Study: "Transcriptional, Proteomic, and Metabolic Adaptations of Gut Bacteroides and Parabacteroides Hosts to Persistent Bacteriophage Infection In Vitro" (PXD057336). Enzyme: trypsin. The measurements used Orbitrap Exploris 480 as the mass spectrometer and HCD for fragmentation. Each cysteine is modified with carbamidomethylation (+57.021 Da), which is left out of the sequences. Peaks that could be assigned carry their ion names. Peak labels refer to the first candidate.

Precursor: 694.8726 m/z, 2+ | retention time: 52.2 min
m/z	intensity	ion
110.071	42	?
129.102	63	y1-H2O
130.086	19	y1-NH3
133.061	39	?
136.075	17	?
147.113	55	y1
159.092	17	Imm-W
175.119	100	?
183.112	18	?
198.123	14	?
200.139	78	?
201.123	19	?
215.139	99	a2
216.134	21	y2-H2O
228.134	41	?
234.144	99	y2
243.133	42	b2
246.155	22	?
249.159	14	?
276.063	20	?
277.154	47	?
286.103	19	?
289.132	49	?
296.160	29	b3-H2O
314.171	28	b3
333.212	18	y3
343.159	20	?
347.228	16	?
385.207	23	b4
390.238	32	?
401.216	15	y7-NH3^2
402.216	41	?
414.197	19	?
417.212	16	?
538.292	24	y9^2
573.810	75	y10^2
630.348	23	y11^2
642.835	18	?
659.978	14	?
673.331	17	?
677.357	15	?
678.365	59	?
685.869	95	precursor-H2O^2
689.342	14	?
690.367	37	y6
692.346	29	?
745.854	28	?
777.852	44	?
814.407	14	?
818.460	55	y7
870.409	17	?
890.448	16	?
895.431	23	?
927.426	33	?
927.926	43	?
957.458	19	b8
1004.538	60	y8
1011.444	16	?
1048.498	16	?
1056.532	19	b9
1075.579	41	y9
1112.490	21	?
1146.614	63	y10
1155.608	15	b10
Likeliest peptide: EIAAWKEEVVSK
How sure: firm
PTMs: none; Chemical formula: C63H101N15O20; Mass error: -2.9 ppm; Bond coverage: 10 of 11; Neutral mass: 1387.731 Da; Stretches of unproven order: none